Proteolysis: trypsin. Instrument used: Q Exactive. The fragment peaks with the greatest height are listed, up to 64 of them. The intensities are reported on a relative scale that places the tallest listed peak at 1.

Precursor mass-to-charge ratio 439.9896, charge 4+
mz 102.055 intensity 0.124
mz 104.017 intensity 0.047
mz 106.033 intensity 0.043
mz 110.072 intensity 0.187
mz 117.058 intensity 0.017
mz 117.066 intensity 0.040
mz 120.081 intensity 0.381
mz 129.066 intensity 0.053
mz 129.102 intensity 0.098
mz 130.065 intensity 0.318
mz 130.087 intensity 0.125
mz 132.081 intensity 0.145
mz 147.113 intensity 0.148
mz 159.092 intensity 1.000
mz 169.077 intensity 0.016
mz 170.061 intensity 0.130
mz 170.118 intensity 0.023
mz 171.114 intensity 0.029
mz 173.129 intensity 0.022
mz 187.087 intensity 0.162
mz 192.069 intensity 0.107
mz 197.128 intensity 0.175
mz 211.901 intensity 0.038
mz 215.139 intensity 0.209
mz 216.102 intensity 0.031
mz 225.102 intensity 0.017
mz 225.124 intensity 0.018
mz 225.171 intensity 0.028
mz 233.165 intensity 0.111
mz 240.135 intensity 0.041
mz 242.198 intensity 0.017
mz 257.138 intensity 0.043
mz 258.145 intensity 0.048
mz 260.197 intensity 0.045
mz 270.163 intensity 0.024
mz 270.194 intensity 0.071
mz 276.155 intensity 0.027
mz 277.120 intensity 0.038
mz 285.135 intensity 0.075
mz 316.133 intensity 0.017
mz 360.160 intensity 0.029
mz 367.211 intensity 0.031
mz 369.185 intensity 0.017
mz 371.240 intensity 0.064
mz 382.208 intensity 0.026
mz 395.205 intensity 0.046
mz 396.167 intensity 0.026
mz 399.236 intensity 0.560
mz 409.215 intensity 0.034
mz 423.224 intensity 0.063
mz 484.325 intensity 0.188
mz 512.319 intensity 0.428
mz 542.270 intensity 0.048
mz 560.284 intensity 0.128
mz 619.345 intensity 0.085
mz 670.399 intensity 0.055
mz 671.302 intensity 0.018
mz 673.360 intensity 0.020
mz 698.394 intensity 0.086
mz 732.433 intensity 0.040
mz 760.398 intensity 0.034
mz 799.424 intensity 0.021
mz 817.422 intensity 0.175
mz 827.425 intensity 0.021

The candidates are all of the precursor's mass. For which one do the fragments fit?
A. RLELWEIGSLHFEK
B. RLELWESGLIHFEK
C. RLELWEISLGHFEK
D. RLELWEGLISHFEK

Selected: A, RLELWEIGSLHFEK. Counting the matched b and y ions gives 13 for A, 11 for B, 11 for C and 10 for D.

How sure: confident, 99%
Peak identities:
102.055  imm. E
110.072  imm. H
120.081  imm. F
129.102  y1-H2O
130.087  y1-NH3
147.113  y1
159.092  imm. W
171.114  int. IG
225.124  y5+++
242.198  a2
257.138  int. HF-CO
258.145  y2-H2O
270.194  b2
276.155  y2
277.120  int. FE
285.135  int. HF
371.240  a3
382.208  b3-NH3
395.205  int. GSLH
399.236  b3
409.215  y7++
423.224  y3
484.325  a4
512.319  b4
542.270  y4-H2O
560.284  y4
670.399  a5
673.360  y5
698.394  b5
760.398  y6
817.422  y7